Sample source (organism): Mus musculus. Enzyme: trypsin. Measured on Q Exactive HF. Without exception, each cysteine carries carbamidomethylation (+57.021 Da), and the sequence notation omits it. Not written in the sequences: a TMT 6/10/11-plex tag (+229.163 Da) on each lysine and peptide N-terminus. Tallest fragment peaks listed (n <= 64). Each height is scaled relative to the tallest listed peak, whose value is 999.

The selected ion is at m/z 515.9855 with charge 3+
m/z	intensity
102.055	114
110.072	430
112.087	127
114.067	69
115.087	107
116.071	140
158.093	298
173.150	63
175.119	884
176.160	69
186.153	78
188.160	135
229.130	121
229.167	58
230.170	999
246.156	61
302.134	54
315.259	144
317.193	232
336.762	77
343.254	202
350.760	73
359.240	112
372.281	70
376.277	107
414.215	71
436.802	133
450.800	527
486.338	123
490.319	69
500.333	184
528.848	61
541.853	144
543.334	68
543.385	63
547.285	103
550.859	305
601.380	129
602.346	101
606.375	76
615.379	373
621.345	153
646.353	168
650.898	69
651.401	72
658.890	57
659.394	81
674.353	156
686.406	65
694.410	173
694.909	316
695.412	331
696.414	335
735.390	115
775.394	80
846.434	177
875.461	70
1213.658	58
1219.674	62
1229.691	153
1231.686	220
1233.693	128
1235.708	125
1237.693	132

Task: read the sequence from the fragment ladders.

With m/z 515.9855 and charge 3+, the precursor has a neutral mass of 1544.935 Da.

y series, C-terminal residue first, counted from water plus a proton (19.018):
y1 175.119: +156.101 = R
y2 246.156: +71.037 = A
y3 317.193: +71.037 = A
y5 547.285: +230.092 = perhaps E + T, or M + V (order unknown)
y6 646.353: +99.068 = V
y7 775.394: +129.041 = E
y8 846.434: +71.040 = A
Difference between MH+ and the last y ion: 699.51 = perhaps K(+229.16) + L/I, after taking off the terminal +229.16 (order unknown)

Reading, N- to C-terminus: [gap 699.51]AEV[gap 230.092]AAR (unresolved stretches are given as masses).

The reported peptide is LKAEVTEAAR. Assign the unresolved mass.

[TMT6plex]-LK[TMT6plex] weighs 699.505, for the gap of 699.51.
TE weighs 230.090, for the gap of 230.092.
Its calculated mass is 1544.929 Da, and the precursor gives 1544.935.

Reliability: confident, 99%
Ions assigned:
  175.119 y1
  246.156 y2
  317.193 y3
  547.285 y5
  646.353 y6
  775.394 y7
  846.434 y8
  602.346 y9++
  343.254 b1
  350.760 b2++
  450.800 b4++
  500.333 b5++
  550.859 b6++
  615.379 b7++
  650.898 b8++
  158.093 y1-NH3
  229.130 y2-NH3
  541.853 b6-H2O++
  606.375 b7-H2O++
  315.259 a1
  302.134 int. TEA
  102.055 immonium E
  112.087 immonium R-NH3
  230.170 cleaved tag
  651.401 b8++ isotope